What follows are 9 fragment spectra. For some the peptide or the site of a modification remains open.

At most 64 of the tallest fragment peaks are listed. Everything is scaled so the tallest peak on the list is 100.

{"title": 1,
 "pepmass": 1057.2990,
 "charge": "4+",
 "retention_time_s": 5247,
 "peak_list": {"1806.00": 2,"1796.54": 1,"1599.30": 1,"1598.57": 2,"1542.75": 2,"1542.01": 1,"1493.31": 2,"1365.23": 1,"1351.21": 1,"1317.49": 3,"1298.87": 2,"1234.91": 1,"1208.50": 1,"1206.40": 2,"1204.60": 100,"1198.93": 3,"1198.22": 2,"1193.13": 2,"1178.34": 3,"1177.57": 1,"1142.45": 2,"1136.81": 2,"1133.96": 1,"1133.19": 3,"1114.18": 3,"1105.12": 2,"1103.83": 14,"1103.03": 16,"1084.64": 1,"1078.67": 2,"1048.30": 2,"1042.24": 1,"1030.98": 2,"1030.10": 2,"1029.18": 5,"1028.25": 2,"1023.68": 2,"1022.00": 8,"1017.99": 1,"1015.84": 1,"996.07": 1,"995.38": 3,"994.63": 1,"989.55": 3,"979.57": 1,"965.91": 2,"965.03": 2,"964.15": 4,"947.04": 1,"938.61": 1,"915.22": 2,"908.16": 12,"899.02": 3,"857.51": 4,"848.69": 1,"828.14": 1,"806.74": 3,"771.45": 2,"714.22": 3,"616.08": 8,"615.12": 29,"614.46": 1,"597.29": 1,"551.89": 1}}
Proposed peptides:
* [TMT6plex]-SQIHAPAPAPNDLATTPESVQLQDSWVLNSNVPLETR selected as M+1 (0.85)
Calculated mass: 4224.1654 Da; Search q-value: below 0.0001; Measured neutral mass: 4225.167 Da (M+1 peak)
Fragment ions: 615.12 -> y5, 616.08 -> y5 isotope, 714.22 -> y6, 806.74 -> b14++, 857.51 -> b15++, 908.16 -> b16++, 1029.18 -> y9, 1030.10 -> y9 isotope, 1114.18 -> b20++, 1142.45 -> y10, 1178.34 -> b21++, 1206.40 -> y21++, 1806.00 -> b32++

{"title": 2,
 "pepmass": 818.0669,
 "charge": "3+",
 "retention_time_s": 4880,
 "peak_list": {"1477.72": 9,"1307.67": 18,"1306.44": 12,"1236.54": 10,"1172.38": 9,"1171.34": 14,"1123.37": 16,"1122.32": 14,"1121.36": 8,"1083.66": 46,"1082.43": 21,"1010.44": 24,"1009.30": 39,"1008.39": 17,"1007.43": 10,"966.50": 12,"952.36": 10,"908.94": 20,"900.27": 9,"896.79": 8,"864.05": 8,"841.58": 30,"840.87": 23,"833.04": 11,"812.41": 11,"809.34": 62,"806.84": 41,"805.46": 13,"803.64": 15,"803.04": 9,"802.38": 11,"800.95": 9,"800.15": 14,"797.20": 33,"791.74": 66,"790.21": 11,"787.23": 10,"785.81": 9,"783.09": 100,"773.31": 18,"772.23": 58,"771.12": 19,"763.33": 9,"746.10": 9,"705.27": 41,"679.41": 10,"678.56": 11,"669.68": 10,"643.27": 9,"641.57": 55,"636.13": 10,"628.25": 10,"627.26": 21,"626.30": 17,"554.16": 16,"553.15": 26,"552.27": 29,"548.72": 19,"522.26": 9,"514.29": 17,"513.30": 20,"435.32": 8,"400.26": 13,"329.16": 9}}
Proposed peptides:
* [TMT6plex]-N[Deamidated]GAGLEPNINAGGC[Carbamidomethyl]NFNSFLR (0.85)
Calculated mass: 2451.1804 Da; Precursor mass error: -0.6 ppm; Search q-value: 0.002; Measured neutral mass: 2451.179 Da
Fragment ions: 435.32 -> y3, 513.30 -> b4-NH3, 522.26 -> y4, 626.30 -> b5-NH3, 641.57 -> b11++, 643.27 -> b5, 772.23 -> b6, 773.31 -> b6 isotope, 812.41 -> p-H2O+++, 840.87 -> y15++, 908.94 -> b16++, 1009.30 -> b18++, 1171.34 -> y10, 1172.38 -> y10 isotope

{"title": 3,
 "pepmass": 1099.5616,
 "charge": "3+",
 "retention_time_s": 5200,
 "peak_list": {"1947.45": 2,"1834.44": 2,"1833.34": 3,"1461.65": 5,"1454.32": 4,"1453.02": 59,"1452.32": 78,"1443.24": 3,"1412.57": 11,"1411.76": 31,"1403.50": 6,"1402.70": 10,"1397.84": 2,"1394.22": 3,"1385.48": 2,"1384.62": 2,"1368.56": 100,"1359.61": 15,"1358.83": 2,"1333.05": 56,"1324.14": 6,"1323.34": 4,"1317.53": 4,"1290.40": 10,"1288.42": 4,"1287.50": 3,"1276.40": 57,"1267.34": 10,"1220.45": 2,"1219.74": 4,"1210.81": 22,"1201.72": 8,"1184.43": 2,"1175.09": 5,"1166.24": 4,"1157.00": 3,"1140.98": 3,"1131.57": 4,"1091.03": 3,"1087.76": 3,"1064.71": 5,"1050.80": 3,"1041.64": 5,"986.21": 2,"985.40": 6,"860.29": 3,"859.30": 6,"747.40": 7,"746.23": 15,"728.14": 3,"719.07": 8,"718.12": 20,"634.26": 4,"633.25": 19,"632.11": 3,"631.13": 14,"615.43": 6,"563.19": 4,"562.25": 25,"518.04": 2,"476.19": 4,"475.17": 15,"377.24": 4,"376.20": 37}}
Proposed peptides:
* [TMT6plex]-NSSLSPGLNTSN[Deamidated]GDGSETETTSAILASVK[TMT6plex] (0.75)
* [TMT6plex]-NSSLSPGLN[Deamidated]TSNGDGSETETTSAILASVK[TMT6plex] (0.10)
These differ only in where the modification sits.
Measured neutral mass: 3295.663 Da
Fragment ions, assuming the first: 376.20 -> y1, 377.24 -> y1 isotope, 475.17 -> y2, 476.19 -> y2 isotope, 518.04 -> b3, 562.25 -> y3, 563.19 -> y3 isotope, 631.13 -> b4, 632.11 -> b4 isotope, 633.25 -> y4, 634.26 -> y4 isotope, 718.12 -> b5, 719.07 -> b5 isotope, 746.23 -> y5, 747.40 -> y5 isotope, 859.30 -> y6, 860.29 -> y6 isotope, 985.40 -> b8, 986.21 -> b8 isotope, 1131.57 -> b21-H2O++, 1175.09 -> b22-H2O++, 1201.72 -> y10-H2O, 1210.81 -> b23-H2O++ or b23-NH3++, 1267.34 -> b24-H2O++ or b24-NH3++, 1276.40 -> b24++, 1287.50 -> b11, 1290.40 -> y24++, 1333.05 -> b25++, 1359.61 -> b26-H2O++ or b26-NH3++, 1368.56 -> b26++, 1384.62 -> b12-H2O, 1402.70 -> b12 or b27-H2O++, 1411.76 -> b27++, 1452.32 -> b28-H2O++

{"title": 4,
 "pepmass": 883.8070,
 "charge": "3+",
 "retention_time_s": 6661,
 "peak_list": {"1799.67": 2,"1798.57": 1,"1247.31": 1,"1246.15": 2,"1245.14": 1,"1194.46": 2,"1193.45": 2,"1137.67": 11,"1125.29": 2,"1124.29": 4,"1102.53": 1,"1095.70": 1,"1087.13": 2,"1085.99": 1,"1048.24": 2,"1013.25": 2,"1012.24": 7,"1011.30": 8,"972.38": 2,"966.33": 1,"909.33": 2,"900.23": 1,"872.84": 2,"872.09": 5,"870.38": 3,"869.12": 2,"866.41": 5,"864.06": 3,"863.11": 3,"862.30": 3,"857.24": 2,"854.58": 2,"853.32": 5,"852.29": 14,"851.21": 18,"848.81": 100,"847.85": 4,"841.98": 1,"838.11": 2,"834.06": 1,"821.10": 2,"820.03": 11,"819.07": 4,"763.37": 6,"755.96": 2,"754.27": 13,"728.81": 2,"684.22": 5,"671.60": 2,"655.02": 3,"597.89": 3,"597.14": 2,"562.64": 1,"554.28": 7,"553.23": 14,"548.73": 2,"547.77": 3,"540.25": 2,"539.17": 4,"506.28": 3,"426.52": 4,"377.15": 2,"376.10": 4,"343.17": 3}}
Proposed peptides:
* [TMT6plex]-IPIPC[Carbamidomethyl]VN[Deamidated]AVDSELC[Carbamidomethyl]PTNYK[TMT6plex] (0.70)
* [TMT6plex]-IPIPC[Carbamidomethyl]VNAVDSELC[Carbamidomethyl]PTNYK[TMT6plex] selected as M+1 (0.15)
The 1 Da shift has two readings: isotope or deamidation.
Measured neutral mass: 2648.399 Da
Fragment ions, assuming the first: 343.17 -> b1, 376.10 -> y1, 506.28 -> y6++, 539.17 -> y2, 540.25 -> y2 isotope, 553.23 -> b3, 554.28 -> b3 isotope, 597.89 -> b9++, 754.27 -> y4, 763.37 -> b12++, 820.03 -> b13++, 851.21 -> y5, 1011.30 -> y6, 1124.29 -> y7, 1125.29 -> y7 isotope, 1137.67 -> b18++, 1194.46 -> b9

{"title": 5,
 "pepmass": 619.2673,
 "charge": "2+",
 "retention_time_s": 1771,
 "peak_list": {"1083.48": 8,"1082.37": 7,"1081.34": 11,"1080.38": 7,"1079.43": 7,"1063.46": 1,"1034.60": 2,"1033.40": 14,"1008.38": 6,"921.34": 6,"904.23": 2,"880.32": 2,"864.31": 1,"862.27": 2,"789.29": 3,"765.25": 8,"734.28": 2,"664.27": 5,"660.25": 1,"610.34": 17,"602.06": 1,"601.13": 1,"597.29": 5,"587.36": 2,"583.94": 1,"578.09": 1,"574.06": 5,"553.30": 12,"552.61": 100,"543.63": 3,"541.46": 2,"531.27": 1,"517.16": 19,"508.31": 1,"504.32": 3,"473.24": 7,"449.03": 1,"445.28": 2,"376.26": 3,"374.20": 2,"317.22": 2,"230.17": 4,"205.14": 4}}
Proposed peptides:
* [TMT6plex]-TAEEEDEAD (0.85)
Calculated mass: 1236.5197 Da; Precursor mass error: +0.3 ppm; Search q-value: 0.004; Measured neutral mass: 1236.520 Da
Fragment ions: 205.14 -> y2, 610.34 -> p-H2O++, 660.25 -> b4, 789.29 -> b5, 904.23 -> b6, 1033.40 -> b7

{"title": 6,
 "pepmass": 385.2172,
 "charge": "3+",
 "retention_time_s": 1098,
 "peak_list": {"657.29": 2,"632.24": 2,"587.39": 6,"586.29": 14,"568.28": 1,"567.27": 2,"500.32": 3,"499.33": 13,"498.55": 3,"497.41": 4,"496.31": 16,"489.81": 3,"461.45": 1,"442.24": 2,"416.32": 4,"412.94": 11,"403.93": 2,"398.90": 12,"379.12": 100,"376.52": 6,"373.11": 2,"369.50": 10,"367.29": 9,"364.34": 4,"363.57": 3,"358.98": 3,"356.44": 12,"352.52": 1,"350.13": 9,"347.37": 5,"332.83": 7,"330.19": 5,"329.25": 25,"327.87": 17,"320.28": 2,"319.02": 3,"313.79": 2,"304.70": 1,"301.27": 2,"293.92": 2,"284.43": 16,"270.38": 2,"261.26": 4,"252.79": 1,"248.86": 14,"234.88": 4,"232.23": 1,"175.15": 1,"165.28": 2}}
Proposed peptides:
* [TMT6plex]-EHASGLPGR selected as M+1 (0.99)
Calculated mass: 1151.6250 Da; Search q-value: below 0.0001; Measured neutral mass: 1152.630 Da (M+1 peak)
Fragment ions: 248.86 -> b2++, 284.43 -> b3++, 327.87 -> b4++, 329.25 -> y3, 356.44 -> b5++, 379.12 -> p-H2O+++, 412.94 -> b6++, 489.81 -> b8++, 496.31 -> b2, 497.41 -> b2 isotope, 499.33 -> y5, 500.32 -> y5 isotope, 586.29 -> y6, 587.39 -> y6 isotope, 657.29 -> y7

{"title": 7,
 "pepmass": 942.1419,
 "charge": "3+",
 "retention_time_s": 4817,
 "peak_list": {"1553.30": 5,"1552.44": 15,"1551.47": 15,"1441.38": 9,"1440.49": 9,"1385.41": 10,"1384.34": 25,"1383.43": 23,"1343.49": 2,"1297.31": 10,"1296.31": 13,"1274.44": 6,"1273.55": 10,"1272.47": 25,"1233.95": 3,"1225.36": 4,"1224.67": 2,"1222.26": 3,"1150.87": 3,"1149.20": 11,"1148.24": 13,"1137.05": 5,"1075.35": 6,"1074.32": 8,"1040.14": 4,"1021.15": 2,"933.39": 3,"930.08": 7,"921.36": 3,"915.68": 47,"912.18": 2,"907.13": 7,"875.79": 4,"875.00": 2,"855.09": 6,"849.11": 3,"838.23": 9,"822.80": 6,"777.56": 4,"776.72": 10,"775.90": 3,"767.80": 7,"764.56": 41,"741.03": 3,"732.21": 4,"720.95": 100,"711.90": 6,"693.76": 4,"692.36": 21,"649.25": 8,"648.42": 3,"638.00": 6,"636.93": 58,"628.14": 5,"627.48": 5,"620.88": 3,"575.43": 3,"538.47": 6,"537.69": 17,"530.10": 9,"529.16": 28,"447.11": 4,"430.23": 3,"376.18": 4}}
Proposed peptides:
* [TMT6plex]-EAVPFSC[Carbamidomethyl]EFSPAPTPQEC[Carbamidomethyl]LAK[TMT6plex] selected as M+1 (0.99)
Calculated mass: 2822.4025 Da; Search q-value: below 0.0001; Measured neutral mass: 2823.404 Da (M+1 peak)
Fragment ions: 376.18 -> y1, 447.11 -> y2, 529.16 -> b3, 530.10 -> b3 isotope, 537.69 -> y7++, 636.93 -> y9++, 692.36 -> b10++, 720.95 -> y11++, 764.56 -> y12++, 776.72 -> b12++, 838.23 -> y13++, 849.11 -> y5, 1074.32 -> y7, 1075.35 -> y7 isotope, 1148.24 -> y18++, 1272.47 -> y9, 1273.55 -> y9 isotope, 1296.31 -> b9, 1297.31 -> b9 isotope, 1343.49 -> y10, 1383.43 -> b10, 1384.34 -> b10 isotope, 1440.49 -> y11, 1441.38 -> y11 isotope, 1551.47 -> b12, 1552.44 -> b12 isotope

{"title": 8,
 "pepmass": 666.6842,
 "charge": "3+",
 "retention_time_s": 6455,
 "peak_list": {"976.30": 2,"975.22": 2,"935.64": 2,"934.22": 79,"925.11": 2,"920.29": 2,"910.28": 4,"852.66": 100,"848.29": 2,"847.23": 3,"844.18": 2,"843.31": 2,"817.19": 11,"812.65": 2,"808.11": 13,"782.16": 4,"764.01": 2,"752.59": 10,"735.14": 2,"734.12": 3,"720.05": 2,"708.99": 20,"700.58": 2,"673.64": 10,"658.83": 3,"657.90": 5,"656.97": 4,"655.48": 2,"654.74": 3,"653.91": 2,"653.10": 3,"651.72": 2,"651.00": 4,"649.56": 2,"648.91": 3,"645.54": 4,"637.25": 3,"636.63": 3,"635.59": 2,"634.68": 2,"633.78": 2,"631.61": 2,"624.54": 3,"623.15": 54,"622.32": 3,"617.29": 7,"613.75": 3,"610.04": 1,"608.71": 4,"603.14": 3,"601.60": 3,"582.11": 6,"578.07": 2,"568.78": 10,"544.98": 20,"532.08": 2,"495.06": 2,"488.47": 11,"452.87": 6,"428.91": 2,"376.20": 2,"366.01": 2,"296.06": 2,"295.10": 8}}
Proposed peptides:
* [TMT6plex]-FQSAAIGALQEASEAYL (0.90)
Calculated mass: 1997.0309 Da; Precursor mass error: -0.0 ppm; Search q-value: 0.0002; Measured neutral mass: 1997.031 Da
Fragment ions: 295.10 -> y2, 366.01 -> y3, 488.47 -> b8++, 544.98 -> b9++, 582.11 -> y5, 608.71 -> b10++, 653.10 -> y6, 673.64 -> b11++, 708.99 -> b12++, 734.12 -> b5, 735.14 -> b5 isotope, 752.59 -> b13++, 782.16 -> y7, 808.11 -> b14-H2O++, 817.19 -> b14++, 847.23 -> b6, 848.29 -> b6 isotope, 852.66 -> b15++, 910.28 -> y8, 934.22 -> b16++

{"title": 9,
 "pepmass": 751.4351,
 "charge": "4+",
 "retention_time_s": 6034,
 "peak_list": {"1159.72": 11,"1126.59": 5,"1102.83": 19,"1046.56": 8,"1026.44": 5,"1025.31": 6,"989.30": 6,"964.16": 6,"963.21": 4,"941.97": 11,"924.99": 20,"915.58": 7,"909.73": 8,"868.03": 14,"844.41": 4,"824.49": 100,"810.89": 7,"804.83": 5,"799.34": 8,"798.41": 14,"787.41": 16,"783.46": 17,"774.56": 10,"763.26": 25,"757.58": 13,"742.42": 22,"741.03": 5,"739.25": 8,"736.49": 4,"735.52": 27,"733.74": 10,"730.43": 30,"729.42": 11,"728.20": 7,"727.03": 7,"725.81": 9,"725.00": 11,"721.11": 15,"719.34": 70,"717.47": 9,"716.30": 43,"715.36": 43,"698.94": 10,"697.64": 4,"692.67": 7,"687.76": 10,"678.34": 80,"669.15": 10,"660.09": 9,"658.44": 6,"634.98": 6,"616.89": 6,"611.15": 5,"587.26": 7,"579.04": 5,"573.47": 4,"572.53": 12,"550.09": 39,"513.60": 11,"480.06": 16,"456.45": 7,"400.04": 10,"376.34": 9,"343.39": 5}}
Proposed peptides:
* [TMT6plex]-EC[Carbamidomethyl]PVPNVQN[Deamidated]SPIPAK[TMT6plex]LPEPVK[TMT6plex] selected as M+1 (0.60)
* [TMT6plex]-EC[Carbamidomethyl]PVPN[Deamidated]VQNSPIPAK[TMT6plex]LPEPVK[TMT6plex] selected as M+1 (0.25)
Measured neutral mass: 3001.711 Da (M+1 peak)
Fragment ions, assuming the first: 376.34 -> y1, 400.04 -> y5++, 456.45 -> y6++, 550.09 -> y11+++, 572.53 -> y3, 573.47 -> y3 isotope, 660.09 -> y14+++, 678.34 -> b10++, 715.36 -> b4, 719.34 -> y9++, 763.26 -> y17+++, 774.56 -> b12-H2O++, 783.46 -> b12++, 798.41 -> y5, 799.34 -> y5 isotope, 824.49 -> y11++, 924.99 -> y13++, 989.30 -> y14++, 1102.83 -> b16++

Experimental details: The sample originates from Mus musculus. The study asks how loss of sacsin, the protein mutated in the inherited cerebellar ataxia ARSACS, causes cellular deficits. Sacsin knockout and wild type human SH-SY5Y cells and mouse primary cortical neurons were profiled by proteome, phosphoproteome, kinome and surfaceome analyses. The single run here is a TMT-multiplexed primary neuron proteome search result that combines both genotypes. The proteins were cleaved with trypsin. Dissociation method: CID. The fragment scans are low resolution (about ±0.5 m/z).